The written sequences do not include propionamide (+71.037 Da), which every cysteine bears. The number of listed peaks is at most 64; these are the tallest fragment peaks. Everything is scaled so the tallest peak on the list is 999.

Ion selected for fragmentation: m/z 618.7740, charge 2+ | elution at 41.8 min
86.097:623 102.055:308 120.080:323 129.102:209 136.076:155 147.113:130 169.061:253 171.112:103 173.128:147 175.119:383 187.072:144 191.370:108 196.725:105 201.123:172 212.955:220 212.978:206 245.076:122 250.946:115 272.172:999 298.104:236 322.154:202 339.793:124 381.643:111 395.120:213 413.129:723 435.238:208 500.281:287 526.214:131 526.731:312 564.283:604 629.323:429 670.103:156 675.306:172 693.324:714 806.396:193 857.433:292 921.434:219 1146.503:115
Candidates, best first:
#1 EGEDLEELM[+15.9949]R (confident, 99%)
Chemical formula: C49H81N13O22S; Calculated mass: 1235.5340 Da; Precursor error: -0.4 ppm; Cleavages seen: 7 of 9; Source protein: Plastin-1 (PLS1, A6H742); Residues: 256-265; Species: Bos taurus; Neutral mass: 1235.533 Da
Annotated peaks: 413.129: b4-H2O, 693.324: y5, 86.097: imm. L/I, 564.283: y4, 629.323: y5-CH4SO, 175.119: y1, 102.055: a1, 857.433: y7-CH4SO, 500.281: y4-CH4SO, 169.061: b2-H2O, 298.104: b3-H2O, 921.434: y7, 435.238: y3, 322.154: y2, 675.306: y5-H2O, 187.072: b2, 526.214: b5-H2O, 245.076: internal-ED

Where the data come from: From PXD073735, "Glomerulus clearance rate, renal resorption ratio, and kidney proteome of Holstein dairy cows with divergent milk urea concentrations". The biological material was derived from Bos taurus. Experimental condition: strain: German Holstein; material: kidney cortex and medulla; medium: total mixed ration, 15% crude protein. Cleavage enzyme: trypsin. Acquisition was done on Q Exactive HF.